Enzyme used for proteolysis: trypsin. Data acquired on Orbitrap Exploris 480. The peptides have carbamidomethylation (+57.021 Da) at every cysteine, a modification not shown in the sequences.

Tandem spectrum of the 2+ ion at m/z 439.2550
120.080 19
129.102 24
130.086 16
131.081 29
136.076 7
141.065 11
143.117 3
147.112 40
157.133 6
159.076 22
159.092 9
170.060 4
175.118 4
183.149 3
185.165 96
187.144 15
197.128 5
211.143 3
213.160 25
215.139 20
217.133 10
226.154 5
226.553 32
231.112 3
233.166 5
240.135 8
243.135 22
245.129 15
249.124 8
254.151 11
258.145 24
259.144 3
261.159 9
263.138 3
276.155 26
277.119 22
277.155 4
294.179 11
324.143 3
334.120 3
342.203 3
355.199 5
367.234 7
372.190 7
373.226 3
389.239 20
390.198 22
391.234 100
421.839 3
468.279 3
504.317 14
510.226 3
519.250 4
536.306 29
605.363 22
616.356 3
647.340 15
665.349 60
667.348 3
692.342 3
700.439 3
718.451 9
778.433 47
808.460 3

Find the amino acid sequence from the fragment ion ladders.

Precursor: m/z 439.2550; charge: 2+; neutral mass: 876.495 Da.

The y series is read from the C-terminus and starts from water plus a proton (19.018):
y1 147.112: +128.094 = K
y2 276.155: +129.043 = E
y3 389.239: +113.084 = L/I
y4 536.306: +147.067 = F
y5 665.349: +129.043 = E
y6 778.433: +113.084 = L/I
From: last y ion; to: whole peptide (MH+); difference: 99.07 = V

From the N-terminus, the b series, with one proton (1.007) as its origin:
b2 213.160: +212.153 = a gap, perhaps L/I + V
b3 342.203: +129.043 = E

Match: VLEFLEK, calculated mass 876.496 Da. The ladders do not distinguish L from I.

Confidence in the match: confident, 99%
Peak assignments: 120.080 immonium F | 129.102 y1-H2O | 130.086 y1-NH3 | 147.112 y1 | 185.165 a2 | 213.160 b2 | 215.139 int. LE-CO | 233.166 int. FL-CO | 243.135 int. LE | 249.124 int. EF-CO | 258.145 y2-H2O | 261.159 int. FL | 276.155 y2 | 277.119 int. EF | 342.203 b3 | 389.239 y3 | 536.306 y4 | 647.340 y5-H2O | 665.349 y5 | 778.433 y6